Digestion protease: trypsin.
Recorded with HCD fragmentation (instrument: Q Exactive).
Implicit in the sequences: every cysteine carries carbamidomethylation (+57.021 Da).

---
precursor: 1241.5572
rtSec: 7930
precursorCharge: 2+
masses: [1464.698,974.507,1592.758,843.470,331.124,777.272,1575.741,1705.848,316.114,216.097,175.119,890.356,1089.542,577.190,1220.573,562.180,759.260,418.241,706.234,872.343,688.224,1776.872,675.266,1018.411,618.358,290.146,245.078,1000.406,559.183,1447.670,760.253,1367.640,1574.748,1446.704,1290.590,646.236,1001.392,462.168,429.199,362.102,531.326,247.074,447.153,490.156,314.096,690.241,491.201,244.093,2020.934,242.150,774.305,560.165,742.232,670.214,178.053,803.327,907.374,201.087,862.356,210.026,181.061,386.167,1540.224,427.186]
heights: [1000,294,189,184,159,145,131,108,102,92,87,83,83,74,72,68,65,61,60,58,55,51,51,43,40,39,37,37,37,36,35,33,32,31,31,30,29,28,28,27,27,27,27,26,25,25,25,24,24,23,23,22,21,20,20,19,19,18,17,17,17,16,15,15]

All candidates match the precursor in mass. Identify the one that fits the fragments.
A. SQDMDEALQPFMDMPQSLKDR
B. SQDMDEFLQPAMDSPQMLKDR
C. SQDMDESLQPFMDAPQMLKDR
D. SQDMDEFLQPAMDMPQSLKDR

Best fit: A
Matching the b and y ions to the spectrum gives 23 for A, 14 for B, 11 for C and 16 for D.

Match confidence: secure
Ion assignments:
| m/z | ion |
|---|---|
| 175.119 | y1 |
| 201.087 | internal EA |
| 216.097 | b2 |
| 242.150 | internal LQ |
| 244.093 | internal QD |
| 245.078 | internal DE |
| 247.074 | internal DM |
| 290.146 | y2 |
| 314.096 | b3-NH3 |
| 316.114 | internal DEA |
| 331.124 | b3 |
| 362.102 | internal DMD |
| 418.241 | y3 |
| 429.199 | internal DEAL |
| 447.153 | internal MDEA |
| 462.168 | b4 |
| 490.156 | internal QDMD |
| 531.326 | y4 |
| 559.183 | b5-H2O |
| 560.165 | b5-NH3 |
| 577.190 | b5 |
| 618.358 | y5 |
| 688.224 | b6-H2O |
| 706.234 | b6 |
| 759.260 | b7-H2O |
| 760.253 | b7-NH3 |
| 777.272 | b7 |
| 843.470 | y7 |
| 862.356 | a8 |
| 872.343 | b8-H2O |
| 890.356 | b8 |
| 974.507 | y8 |
| 1000.406 | b9-H2O |
| 1001.392 | b9-NH3 |
| 1018.411 | b9 |
| 1089.542 | y9 |
| 1220.573 | y10 |
| 1367.640 | y11 |
| 1446.704 | y12-H2O |
| 1447.670 | y12-NH3 |
| 1464.698 | y12 |
| 1574.748 | y13-H2O |
| 1575.741 | y13-NH3 |
| 1592.758 | y13 |
| 1705.848 | y14 |
| 1776.872 | y15 |
| 2020.934 | y17 |